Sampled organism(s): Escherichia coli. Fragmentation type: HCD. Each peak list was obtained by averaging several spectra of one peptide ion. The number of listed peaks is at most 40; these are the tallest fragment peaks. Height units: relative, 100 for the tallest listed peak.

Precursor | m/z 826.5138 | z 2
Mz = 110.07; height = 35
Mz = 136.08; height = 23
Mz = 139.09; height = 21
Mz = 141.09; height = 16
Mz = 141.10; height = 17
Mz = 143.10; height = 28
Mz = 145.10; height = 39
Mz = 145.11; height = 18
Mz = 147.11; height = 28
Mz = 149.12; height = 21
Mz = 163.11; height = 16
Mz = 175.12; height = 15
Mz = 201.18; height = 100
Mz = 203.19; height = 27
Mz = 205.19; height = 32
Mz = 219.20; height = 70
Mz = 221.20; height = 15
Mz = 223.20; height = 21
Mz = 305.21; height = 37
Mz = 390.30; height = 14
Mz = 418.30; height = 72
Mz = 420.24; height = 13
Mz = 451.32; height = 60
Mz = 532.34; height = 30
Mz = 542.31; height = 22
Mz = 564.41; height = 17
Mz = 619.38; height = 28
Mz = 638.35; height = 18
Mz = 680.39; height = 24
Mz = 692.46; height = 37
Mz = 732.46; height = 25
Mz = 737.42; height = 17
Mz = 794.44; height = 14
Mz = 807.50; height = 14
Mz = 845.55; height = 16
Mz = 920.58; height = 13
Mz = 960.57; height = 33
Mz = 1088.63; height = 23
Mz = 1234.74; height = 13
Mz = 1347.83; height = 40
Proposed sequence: (+304.21)-LNSLLDGALK(+304.21) (very strong)
Mods: an iTRAQ 8-plex tag on the N-terminus and an iTRAQ 8-plex tag on K10 | Elemental formula: C60[13C]14H130N18[15N]2O21 | Calculated monoisotopic mass: 1651.0130 Da | Explained intensity: 39% | Source protein: Uncharacterized protein YggE (yggE, P0ADS6) | Residues the ladder does not order: G7-A8
Marked peaks: tag ion (305.21) | a1+ (390.30) | b1+ (418.30) | y1+ (451.32) | b2+ (532.34) | y2+ (564.41) | b3+ (619.38) | y4+ (692.46) | b4+ (732.46) | y5+ (807.50) | b5+ (845.55) | y6+ (920.58) | b6+ (960.57) | b8+ (1088.63) | y9+ (1234.74)